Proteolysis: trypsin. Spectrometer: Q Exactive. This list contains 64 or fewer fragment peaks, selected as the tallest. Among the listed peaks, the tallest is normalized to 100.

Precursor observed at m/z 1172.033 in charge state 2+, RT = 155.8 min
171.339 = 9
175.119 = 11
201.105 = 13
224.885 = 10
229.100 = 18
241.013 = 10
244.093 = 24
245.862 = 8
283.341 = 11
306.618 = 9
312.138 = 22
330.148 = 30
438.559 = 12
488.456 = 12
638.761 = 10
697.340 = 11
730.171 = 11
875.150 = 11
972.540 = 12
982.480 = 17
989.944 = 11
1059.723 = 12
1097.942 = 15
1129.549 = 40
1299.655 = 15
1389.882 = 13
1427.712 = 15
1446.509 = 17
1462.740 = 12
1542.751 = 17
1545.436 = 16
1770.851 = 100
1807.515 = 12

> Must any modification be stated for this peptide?
No reportable modification.

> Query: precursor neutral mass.
Neutral mass: 2342.051 Da; formula: (m/z − 1.00728) × 2.

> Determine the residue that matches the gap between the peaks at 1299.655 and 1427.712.
The spacing of 128.057 matches glutamine (Q), whose residue mass is 128.059.

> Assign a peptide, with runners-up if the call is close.
DQPMTPMDQAVFWVEYVMR (very high, 99%)

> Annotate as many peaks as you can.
[(175.119, "y1"), (201.105, "internal PM-CO"), (229.100, "internal PM"), (244.093, "b2"), (312.138, "internal PMT-H2O"), (330.148, "internal PMT"), (697.340, "y5"), (982.480, "y7"), (1129.549, "y8"), (1299.655, "y10"), (1427.712, "y11"), (1542.751, "y12")]

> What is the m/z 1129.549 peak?
At m/z 1129.549 the ion is y8, which denotes the last 8 residues (FWVEYVMR), charge 1+.